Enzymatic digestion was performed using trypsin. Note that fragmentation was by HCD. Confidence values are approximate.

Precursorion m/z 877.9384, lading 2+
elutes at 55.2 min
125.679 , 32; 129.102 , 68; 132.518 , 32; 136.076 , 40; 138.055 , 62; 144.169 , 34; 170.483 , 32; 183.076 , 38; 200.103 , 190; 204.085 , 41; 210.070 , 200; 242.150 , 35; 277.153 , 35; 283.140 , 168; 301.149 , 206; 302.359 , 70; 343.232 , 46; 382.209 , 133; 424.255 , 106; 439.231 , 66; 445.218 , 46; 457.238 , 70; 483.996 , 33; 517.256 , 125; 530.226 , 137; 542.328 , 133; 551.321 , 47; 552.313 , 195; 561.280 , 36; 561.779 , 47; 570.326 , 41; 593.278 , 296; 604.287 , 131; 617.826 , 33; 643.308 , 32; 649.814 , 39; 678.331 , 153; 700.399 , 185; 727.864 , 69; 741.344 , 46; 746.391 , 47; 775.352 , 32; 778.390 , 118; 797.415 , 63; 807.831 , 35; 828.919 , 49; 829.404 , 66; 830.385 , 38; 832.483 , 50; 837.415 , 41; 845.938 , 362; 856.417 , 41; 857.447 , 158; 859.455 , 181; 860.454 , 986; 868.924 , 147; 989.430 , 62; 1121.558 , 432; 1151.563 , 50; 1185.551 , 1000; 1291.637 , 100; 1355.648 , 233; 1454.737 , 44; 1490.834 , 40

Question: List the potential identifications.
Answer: AQTVGLPVTM[+15.9949]HSPNMR
Confidence: confident, 99%

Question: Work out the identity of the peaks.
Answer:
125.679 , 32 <?>; 129.102 , 68 <?>; 132.518 , 32 <?>; 136.076 , 40 <?>; 138.055 , 62 <?>; 144.169 , 34 <?>; 170.483 , 32 <?>; 183.076 , 38 <b2-NH3>; 200.103 , 190 <b2>; 204.085 , 41 <?>; 210.070 , 200 <?>; 242.150 , 35 <?>; 277.153 , 35 <?>; 283.140 , 168 <b3-H2O>; 301.149 , 206 <b3>; 302.359 , 70 <?>; 343.232 , 46 <?>; 382.209 , 133 <b4-H2O>; 424.255 , 106 <?>; 439.231 , 66 <b5-H2O>; 445.218 , 46 <?>; 457.238 , 70 <b5>; 483.996 , 33 <?>; 517.256 , 125 <y4>; 530.226 , 137 <?>; 542.328 , 133 <a6>; 551.321 , 47 <?>; 552.313 , 195 <b6-H2O>; 561.280 , 36 <y10-CH4SO++>; 561.779 , 47 <y10-CH4SO++ isotope>; 570.326 , 41 <b6>; 593.278 , 296 <y10++>; 604.287 , 131 <y5>; 617.826 , 33 <y11-CH4SO++>; 643.308 , 32 <?>; 649.814 , 39 <y11++>; 678.331 , 153 <y12++>; 700.399 , 185 <?>; 727.864 , 69 <y13++>; 741.344 , 46 <y6>; 746.391 , 47 <y14-CH4SO++>; 775.352 , 32 <?>; 778.390 , 118 <y14++>; 797.415 , 63 <?>; 807.831 , 35 <?>; 828.919 , 49 <?>; 829.404 , 66 <?>; 830.385 , 38 <?>; 832.483 , 50 <?>; 837.415 , 41 <?>; 845.938 , 362 <parent-CH4SO++>; 856.417 , 41 <?>; 857.447 , 158 <?>; 859.455 , 181 <?>; 860.454 , 986 <?>; 868.924 , 147 <parent-H2O++>; 989.430 , 62 <y8>; 1121.558 , 432 <y10-CH4SO>; 1151.563 , 50 <?>; 1185.551 , 1000 <y10>; 1291.637 , 100 <?>; 1355.648 , 233 <y12>; 1454.737 , 44 <y13>; 1490.834 , 40 <?>